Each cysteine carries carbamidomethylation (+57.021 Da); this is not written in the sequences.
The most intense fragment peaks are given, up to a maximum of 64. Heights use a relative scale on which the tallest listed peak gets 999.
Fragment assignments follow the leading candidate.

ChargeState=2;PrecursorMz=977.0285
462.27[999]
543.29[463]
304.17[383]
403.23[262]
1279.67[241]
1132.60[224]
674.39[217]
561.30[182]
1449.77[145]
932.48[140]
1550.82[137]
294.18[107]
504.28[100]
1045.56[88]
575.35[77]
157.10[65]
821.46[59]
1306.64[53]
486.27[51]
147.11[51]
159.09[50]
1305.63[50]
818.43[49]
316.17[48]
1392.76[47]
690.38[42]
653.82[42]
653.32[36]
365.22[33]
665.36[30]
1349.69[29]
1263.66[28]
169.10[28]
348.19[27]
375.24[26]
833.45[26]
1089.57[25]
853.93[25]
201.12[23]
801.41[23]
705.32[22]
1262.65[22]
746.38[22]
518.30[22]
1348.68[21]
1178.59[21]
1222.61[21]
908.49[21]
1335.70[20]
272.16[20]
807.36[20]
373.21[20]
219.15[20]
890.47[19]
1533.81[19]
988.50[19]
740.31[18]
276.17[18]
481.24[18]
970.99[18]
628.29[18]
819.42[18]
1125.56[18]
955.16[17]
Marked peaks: 147.11 y1; 157.10 b1; 169.10 internal-PA; 201.12 internal-VT; 272.16 internal-TGL; 276.17 a2; 294.18 y2; 304.17 b2; 316.17 internal-PAF; 348.19 y3-NH3; 365.22 y3; 375.24 a3; 403.23 b3; 462.27 y4; 486.27 b4-H2O; 504.28 b4; 543.29 b5-H2O; 561.30 b5; 575.35 y5; 674.39 b6; 690.38 y6; 818.43 y7; 821.46 b7; 890.47 b8-H2O; 908.49 b8; 932.48 y8; 1045.56 y9; 1132.60 y10; 1262.65 y11-NH3; 1263.66 y11-NH3 iso1; 1279.67 y11; 1392.76 y12; 1449.77 y13; 1550.82 y14
Sequence: [Carbamyl]-LFVTGLFSLNQDIPAFK (prob. 0.99)
PTMs: carbamylation on the N-terminus; Monoisotopic mass: 1952.0407 Da; Precursor error: +0.9 ppm; Explained intensity: 85%; Species: Homo sapiens; Precursor neutral mass: 1952.042 Da; Order taken from the database: none

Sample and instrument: organism=Homo sapiens. Digestion: trypsin. MS/MS fragmentation: HCD.